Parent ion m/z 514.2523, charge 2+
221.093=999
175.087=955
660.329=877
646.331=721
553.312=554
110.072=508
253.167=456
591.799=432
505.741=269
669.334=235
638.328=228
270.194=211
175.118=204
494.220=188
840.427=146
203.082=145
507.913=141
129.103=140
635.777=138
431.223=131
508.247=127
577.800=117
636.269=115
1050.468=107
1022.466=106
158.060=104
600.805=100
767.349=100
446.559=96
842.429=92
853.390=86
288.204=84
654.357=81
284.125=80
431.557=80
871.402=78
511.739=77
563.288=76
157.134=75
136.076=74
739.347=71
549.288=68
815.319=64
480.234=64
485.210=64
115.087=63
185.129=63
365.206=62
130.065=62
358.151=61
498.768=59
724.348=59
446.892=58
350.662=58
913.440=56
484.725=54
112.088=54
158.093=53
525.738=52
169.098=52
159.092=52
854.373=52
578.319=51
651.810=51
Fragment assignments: y1 (175.118), y6 (871.402), b5 (724.348), b6 (853.390), y1-NH3 (158.093), y6-NH3 (854.373), prec-NH3++ (505.741), immonium R-NH3 (112.088), immonium Y (136.076)
Interpretation: RQEFYER
Estimated confidence: good, 90%
Modified residues: none | Calculated mass: 1026.4883 Da | Precursor mass error: +1.7 ppm | Share of listed intensity explained: 8% | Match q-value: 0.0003 | Species: Nitratidesulfovibrio vulgaris | Neutral mass: 1026.490 Da | Order not fixed by the main ion series: Q2-Y5

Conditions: The study's record names Nitratidesulfovibrio vulgaris str. Hildenborough and Methanococcus maripaludis S2. The sample: material: whole cells; medium: CCMA medium, anaerobic, 37 °C; time: stationary phase. The proteins underwent trypsin digestion. The mass spectrometer used was Orbitrap Exploris 480, with HCD as the fragmentation method.